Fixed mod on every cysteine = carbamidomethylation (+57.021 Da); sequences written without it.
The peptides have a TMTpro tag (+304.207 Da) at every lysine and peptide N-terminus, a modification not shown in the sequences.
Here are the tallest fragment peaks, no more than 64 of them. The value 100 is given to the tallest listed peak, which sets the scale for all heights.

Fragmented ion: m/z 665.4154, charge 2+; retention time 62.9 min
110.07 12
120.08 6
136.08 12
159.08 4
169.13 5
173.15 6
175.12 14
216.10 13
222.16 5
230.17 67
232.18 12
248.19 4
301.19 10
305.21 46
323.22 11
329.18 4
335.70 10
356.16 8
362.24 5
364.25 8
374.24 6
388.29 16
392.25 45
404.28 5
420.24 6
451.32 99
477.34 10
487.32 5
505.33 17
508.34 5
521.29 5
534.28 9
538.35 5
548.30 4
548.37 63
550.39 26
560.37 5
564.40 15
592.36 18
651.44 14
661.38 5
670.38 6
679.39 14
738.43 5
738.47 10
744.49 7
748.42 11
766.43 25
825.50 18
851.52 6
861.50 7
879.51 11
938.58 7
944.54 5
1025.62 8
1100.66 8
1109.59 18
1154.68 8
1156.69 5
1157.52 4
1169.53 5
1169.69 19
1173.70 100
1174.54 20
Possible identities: {"SISSSLK": "possible", "SLSSSLK": "possible"}
I/L variants: identical fragment masses.
Fragment ions (best match): 305.21 = intact tag; 364.25 = a1; 392.25 = b1; 451.32 = y1; 477.34 = a2; 487.32 = b2-H2O; 505.33 = b2; 564.40 = y2; 592.36 = b3; 651.44 = y3; 661.38 = b4-H2O; 679.39 = b4; 738.43 = a5; 738.47 = y4; 748.42 = b5-H2O; 766.43 = b5; 825.50 = y5; 851.52 = a6; 861.50 = b6-H2O; 879.51 = b6; 938.58 = y6

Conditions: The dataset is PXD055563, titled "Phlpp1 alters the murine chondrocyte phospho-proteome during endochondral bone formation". Sample organism: Mus musculus. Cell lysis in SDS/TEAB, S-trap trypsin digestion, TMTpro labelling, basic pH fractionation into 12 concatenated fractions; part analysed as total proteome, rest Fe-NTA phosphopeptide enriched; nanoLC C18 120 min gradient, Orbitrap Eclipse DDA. The sample: material: chondrocytes; extract: total protein (unenriched); fraction: 01. Digestion enzyme: trypsin.